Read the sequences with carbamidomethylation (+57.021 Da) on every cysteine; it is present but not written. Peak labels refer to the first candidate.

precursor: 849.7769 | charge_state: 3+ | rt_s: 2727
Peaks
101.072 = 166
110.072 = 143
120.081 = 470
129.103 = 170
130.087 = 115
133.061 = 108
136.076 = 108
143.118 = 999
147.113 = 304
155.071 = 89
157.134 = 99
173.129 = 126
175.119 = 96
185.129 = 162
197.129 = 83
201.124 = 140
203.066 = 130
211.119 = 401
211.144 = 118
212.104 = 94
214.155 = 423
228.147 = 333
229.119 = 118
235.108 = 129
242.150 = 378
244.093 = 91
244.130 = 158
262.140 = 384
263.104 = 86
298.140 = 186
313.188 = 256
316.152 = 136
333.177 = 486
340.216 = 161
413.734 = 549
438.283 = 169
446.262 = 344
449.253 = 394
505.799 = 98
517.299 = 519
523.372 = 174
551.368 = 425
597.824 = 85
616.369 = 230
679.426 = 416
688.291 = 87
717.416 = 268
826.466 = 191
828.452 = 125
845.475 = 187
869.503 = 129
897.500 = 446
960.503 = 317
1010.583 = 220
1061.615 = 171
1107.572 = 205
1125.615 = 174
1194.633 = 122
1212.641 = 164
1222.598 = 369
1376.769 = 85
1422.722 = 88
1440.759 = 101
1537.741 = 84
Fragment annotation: 147.113 y1+ +K; 262.140 y2+ +D; 333.177 y3+ +A; 446.262 y4+ +L; 517.299 y5+ +A; 616.369 y6+ +V; 717.416 y7+ +T; 845.475 y8+ +Q; 960.503 y9+ +D; 1107.572 y10+ +F; 1222.598 y11+ +D; 1422.722 y13+ +SL; 1537.741 y14+ +D; 228.147 b2+ +AR; 438.283 b4+ +PL; 551.368 b5+ +I; 679.426 b6+ +Q; 340.216 b6++; 826.466 b7+ +M[Oxidation]; 413.734 b7++; 897.500 b8+ +A; 449.253 b8++; 1010.583 b9+ +L; 505.799 b9++; 1125.615 b10+ +D; 1212.641 b11+ +S; 1440.759 b13+ +LD; 129.103 y1-H2O+; 130.087 y1-NH3+; 244.130 y2-H2O+; 316.152 y3-NH3+; 828.452 y8-NH3+; 211.119 b2-NH3+; 1061.615 b10-CH4SO+; 1194.633 b11-H2O+; 597.824 b11-H2O++; 523.372 a5+; 869.503 a8+; 157.134 internal AL-CO; 173.129 internal SL-CO; 185.129 internal AL; 201.124 internal SL; 203.066 internal DS; 211.144 internal PL; 214.155 internal IQ-CO; 229.119 internal LD; 235.108 internal DF-CO; 242.150 internal IQ; 244.093 internal DQ; 263.104 internal DF; 101.072 immonium Q; 120.081 immonium F
Peptide call: ARPLIQM[Oxidation]ALDSLDFDQTVALADK (confidence 99%)
Monoisotopic mass: 2546.3050 Da; Explained intensity: 84%; Bonds covered: 20 of 22; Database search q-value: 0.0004; Precursor neutral mass: 2546.309 Da

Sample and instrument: The biological material was derived from Methylomonas sp. The peptides result from digestion with trypsin. Instrument: Q Exactive Plus, HCD.